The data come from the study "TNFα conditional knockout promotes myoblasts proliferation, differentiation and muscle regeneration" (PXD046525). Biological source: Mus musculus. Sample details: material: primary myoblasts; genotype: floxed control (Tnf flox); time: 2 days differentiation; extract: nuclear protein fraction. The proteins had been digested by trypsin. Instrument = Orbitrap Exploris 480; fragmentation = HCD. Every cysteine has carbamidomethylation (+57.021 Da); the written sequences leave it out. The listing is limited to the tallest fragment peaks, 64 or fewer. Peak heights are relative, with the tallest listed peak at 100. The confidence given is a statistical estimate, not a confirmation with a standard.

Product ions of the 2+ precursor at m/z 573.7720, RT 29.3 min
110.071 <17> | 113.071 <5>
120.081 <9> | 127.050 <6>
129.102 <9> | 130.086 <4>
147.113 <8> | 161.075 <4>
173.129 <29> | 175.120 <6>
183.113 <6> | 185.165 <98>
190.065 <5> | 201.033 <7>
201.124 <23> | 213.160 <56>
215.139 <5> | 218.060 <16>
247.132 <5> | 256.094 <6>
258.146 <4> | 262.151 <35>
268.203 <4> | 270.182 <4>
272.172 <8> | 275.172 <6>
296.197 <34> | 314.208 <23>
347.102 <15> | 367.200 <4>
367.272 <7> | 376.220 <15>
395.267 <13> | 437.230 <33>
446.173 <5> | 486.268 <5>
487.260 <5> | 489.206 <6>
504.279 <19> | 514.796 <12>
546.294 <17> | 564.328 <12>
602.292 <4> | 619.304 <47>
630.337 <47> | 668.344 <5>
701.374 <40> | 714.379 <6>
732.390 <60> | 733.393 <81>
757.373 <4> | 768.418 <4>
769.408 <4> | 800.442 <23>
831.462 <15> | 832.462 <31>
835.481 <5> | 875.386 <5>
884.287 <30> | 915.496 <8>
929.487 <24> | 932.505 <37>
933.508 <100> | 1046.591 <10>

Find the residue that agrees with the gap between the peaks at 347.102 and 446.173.
That is a gap of 99.071, so it matches valine (V) (residue mass 99.068).

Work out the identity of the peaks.
y1 175.120, y2 272.172, y6 630.337, y7 701.374, y8 800.442, y9 929.487, b2 218.060, b3 347.102, b4 446.173, a2 190.065, imm. F 120.081

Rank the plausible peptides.
GCEVAPGFGPR (very high)